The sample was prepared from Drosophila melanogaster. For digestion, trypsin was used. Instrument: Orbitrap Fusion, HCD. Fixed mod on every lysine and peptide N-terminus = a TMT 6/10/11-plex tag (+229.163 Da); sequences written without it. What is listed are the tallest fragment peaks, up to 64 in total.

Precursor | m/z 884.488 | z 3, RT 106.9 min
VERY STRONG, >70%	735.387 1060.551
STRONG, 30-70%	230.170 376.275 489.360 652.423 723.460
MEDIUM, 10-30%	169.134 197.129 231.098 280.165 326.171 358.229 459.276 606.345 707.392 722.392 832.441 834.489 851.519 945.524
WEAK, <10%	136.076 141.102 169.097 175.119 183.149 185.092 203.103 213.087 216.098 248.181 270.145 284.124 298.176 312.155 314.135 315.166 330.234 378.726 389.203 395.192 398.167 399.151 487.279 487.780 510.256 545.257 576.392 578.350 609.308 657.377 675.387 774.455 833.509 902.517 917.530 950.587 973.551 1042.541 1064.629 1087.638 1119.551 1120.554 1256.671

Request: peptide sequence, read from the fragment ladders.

The uncharged mass of the precursor at m/z 884.488 (3+) is 2650.442 Da.

y fragments, read from the C-terminus, starting with one water and one proton (19.018):
y1 376.275: +357.257 = K(+229.16)
y2 489.360: +113.085 = L/I
y3 652.423: +163.063 = Y
y4 723.460: +71.037 = A
y5 851.519: +128.059 = Q
y6 950.587: +99.068 = V
y7 1064.629: +114.042 = N
From: last y ion; to: whole peptide (MH+); difference: 1586.82 = an open gap

b series, reading in from the N-terminus, initial value a proton (1.007):
b1 358.229: +357.222 = Q with the terminal +229.16
b2 459.276: +101.047 = T
b3 606.345: +147.069 = F
b4 735.387: +129.042 = E
b5 832.441: +97.054 = P
b6 945.524: +113.083 = L/I
b7 1060.551: +115.027 = D
b9 1256.671: +196.120 = possibly P + V

Joining the ladders at b 1256.671 and y 1064.629: 331.16 = an open gap

The steps fix QTFEPLD<196.120><331.16>NVQAYLK, where a mass stands for residues that they leave open. I and L are not distinguished.

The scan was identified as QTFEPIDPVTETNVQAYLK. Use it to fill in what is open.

The gap of 196.120 is PV, calculated 196.121.
The gap of 331.16 is TET, calculated 331.138.
Whole peptide: calculated 2650.426 Da, measured 2650.442.

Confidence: fairly confident, 90%
Ions assigned: 136.076 -> immonium Y; 169.134 -> PV-CO internal; 185.092 -> DP-CO internal; 197.129 -> PV internal; 203.103 -> TE-CO internal; 213.087 -> DP internal; 216.098 -> TN internal; 230.170 -> tag ion; 231.098 -> TE internal; 280.165 -> PVT-H2O internal; 298.176 -> PVT internal; 312.155 -> DPV internal; 315.166 -> TNV internal; 326.171 -> PID internal; 330.234 -> a1; 358.229 -> b1; 376.275 -> y1; 459.276 -> b2; 489.360 -> y2; 578.350 -> a3; 606.345 -> b3; 652.423 -> y3; 707.392 -> a4; 723.460 -> y4; 735.387 -> b4; 832.441 -> b5; 834.489 -> y5-NH3; 851.519 -> y5; 917.530 -> a6; 945.524 -> b6; 950.587 -> y6; 1042.541 -> b7-H2O; 1060.551 -> b7; 1064.629 -> y7; 1256.671 -> b9